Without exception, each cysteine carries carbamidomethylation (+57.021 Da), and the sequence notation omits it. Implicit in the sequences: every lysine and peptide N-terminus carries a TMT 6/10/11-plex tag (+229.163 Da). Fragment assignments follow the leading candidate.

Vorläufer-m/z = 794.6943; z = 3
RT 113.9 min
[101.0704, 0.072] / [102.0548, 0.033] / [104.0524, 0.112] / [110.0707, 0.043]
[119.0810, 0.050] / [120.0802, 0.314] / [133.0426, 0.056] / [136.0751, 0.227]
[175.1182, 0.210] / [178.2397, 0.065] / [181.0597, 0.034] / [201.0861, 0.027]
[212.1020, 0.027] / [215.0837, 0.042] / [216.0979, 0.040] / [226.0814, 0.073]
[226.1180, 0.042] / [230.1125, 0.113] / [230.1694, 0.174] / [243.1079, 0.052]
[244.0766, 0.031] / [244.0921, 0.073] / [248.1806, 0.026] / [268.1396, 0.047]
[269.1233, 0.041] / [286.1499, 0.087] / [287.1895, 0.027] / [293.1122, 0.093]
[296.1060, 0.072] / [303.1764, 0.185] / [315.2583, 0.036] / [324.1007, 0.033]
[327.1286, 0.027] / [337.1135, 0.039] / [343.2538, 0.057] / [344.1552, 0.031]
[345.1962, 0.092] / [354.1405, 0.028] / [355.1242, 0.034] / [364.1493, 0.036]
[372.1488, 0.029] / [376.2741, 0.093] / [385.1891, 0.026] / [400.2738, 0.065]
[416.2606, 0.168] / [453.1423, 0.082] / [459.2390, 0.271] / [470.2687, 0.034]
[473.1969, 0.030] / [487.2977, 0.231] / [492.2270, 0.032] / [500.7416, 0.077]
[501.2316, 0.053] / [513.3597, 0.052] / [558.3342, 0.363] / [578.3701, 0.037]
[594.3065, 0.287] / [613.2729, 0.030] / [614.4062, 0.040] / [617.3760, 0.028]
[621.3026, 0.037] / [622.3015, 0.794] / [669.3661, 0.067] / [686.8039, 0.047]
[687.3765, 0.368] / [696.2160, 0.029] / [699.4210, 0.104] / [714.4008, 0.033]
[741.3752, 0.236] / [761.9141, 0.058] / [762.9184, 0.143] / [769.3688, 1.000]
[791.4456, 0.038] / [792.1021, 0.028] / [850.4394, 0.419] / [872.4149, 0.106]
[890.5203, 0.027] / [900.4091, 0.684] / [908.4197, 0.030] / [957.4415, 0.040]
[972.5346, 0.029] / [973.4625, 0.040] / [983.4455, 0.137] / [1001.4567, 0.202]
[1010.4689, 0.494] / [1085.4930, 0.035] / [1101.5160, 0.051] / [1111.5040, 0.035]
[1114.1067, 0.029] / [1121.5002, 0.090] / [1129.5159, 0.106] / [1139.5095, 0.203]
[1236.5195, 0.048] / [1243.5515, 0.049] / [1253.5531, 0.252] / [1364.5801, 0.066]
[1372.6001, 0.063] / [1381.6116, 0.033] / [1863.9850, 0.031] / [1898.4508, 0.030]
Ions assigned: 175.1182 y1; 303.1764 y2; 416.2606 y3; 487.2977 y4; 558.3342 y5; 687.3765 y6; 850.4394 y7; 1010.4689 y8; 1139.5095 y9; 1253.5531 y10; 1381.6116 y11; 345.1962 b1; 459.2390 b2; 622.3015 b3; 769.3688 b4; 900.4091 b5; 1001.4567 b6; 1129.5159 b7; 1243.5515 b8; 1372.6001 b9; 286.1499 y2-NH3; 470.2687 y4-NH3; 669.3661 y6-H2O; 1121.5002 y9-H2O; 1236.5195 y10-NH3; 1364.5801 y11-NH3; 983.4455 b6-H2O; 1111.5040 b7-H2O; 594.3065 a3; 741.3752 a4; 872.4149 a5; 973.4625 a6; 1101.5160 a7; 201.0861 int(EA); 212.1020 int(TQ-H2O); 216.0979 int(NE-CO); 226.0814 int(NE-H2O); 230.1125 int(TQ); 243.1079 int(QN); 244.0921 int(NE); 293.1122 int(YE); 296.1060 int(CY-CO); 324.1007 int(CY); 344.1552 int(TQN); 354.1405 int(QNE-H2O); 364.1493 int(YEA); 372.1488 int(QNE); 453.1423 int(ECY); 473.1969 int(TQNE); 101.0704 immonium Q; 102.0548 immonium E; 104.0524 immonium M; 120.0802 immonium F; 133.0426 immonium C(cam); 136.0751 immonium Y; 230.1694 tag ion
Sequence: DNYFMTQNECYEAAIQR, high, 99%
Mods: only the fixed ones | Formula: C99[13C]4H153N26[15N]O34S2 | Mass error: -0.4 ppm | Matched intensity: 83% | Bond coverage: 16 of 16

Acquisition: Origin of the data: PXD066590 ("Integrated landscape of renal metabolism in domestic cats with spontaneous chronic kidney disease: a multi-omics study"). Sample species: Felis catus. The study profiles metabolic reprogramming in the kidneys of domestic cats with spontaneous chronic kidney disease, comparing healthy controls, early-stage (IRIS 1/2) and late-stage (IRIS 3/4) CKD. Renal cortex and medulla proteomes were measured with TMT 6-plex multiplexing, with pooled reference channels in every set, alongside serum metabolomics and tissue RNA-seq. Conditions of this sample: material: kidney cortex. The protease used was trypsin. Which instrument? Orbitrap Fusion Lumos.